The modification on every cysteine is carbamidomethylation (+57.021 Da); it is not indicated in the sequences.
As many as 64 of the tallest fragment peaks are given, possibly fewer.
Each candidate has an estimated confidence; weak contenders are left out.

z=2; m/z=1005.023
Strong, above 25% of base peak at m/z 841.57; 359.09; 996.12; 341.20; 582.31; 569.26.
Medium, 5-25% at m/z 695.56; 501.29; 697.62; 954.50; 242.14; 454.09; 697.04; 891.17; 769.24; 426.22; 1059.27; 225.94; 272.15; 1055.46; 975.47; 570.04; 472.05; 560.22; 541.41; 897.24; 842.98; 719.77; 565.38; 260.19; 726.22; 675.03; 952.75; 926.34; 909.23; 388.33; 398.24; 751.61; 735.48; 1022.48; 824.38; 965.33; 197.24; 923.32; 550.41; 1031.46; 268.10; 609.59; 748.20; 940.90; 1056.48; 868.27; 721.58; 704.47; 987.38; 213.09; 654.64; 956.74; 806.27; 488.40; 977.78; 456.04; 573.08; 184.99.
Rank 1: (-17.03)-QCSLKPTQEIPQDLQIK (confidence 99%)
PTMs: cyclisation to pyroglutamate on the N-terminus
Calculated mass: 2008.0299 Da
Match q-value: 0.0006
Protein match: Mixed lineage kinase domain-like protein (Mlkl, Q9D2Y4)
Organism: Mus musculus
Residues whose order the peaks leave open: Q1-C2, K5-Q8, P11-D13, I16-K17
Peak assignments:
mz,ion
260.19,y2
388.33,y3
501.29,y4
841.57,y7
954.50,y8
272.15,b2
359.09,b3
472.05,b4
926.34,b8
1055.46,b9
242.14,y2-H2O
824.38,y7-NH3
341.20,b3-H2O
454.09,b4-H2O
582.31,b5-H2O
996.12,precursor-H2O++
1056.48,b9 M+1

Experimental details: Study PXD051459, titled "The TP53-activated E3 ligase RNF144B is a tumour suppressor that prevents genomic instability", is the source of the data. This one is from Mus musculus. The sample: material: oncogene-expressing (E1A, HRas G12V) mouse embryonic fibroblasts; genotype: Rnf144b knockdown (shRNA); medium: DMEM with 10% FBS. The proteins underwent trypsin digestion. These are HCD spectra acquired on Orbitrap Eclipse. Expect fragment mass errors of up to 0.5 m/z.